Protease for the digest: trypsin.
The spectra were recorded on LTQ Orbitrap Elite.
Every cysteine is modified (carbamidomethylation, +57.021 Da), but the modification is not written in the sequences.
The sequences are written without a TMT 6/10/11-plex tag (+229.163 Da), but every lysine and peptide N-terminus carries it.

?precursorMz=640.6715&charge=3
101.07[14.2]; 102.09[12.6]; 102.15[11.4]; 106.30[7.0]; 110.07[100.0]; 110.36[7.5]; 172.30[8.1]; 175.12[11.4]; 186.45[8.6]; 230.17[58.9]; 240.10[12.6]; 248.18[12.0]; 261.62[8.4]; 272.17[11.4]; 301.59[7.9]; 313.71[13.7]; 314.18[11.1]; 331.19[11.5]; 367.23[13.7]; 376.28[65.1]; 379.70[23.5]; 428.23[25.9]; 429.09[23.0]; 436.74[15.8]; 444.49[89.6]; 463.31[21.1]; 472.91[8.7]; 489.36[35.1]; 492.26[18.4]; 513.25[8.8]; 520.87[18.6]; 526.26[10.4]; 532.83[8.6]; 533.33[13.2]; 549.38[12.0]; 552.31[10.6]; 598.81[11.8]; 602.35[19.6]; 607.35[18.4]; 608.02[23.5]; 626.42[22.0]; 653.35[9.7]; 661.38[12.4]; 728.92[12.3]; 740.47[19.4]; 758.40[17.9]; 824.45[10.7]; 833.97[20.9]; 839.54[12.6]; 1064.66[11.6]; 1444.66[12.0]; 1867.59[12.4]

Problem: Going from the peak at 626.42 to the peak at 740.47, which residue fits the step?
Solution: The gap amounts to 114.05; the matching residue is asparagine (N) at residue mass 114.04.

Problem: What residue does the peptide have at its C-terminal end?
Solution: Residue: lysine (K).

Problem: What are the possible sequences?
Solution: HAGGHS[Phospho]PQVNHLK [99%]

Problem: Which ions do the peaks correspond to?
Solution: [(110.07, "imm. H"), (376.28, "y1"), (230.17, "whole tag"), (489.36, "y2"), (428.23, "b7-H3PO4 2+"), (379.70, "b6-H3PO4 2+"), (608.02, "precursor-H3PO4 3+"), (626.42, "y3"), (740.47, "y4"), (492.26, "b8-H3PO4 2+"), (758.40, "b6-H3PO4"), (101.07, "imm. Q"), (313.71, "y3 2+"), (367.23, "b1"), (839.54, "y5"), (598.81, "b10-H3PO4 2+"), (1064.66, "y7"), (552.31, "b4"), (532.83, "y7 2+")]

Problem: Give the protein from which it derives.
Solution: Zinc finger protein 592 (Predicted) (Zfp592, A6JCE7), residues 1082 to 1094.

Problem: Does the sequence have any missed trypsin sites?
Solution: The peptide contains none.

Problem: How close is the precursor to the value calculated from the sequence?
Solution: That is an error of -0.3 ppm, since the calculated m/z is 640.6717.

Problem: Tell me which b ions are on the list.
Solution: b1 and b4.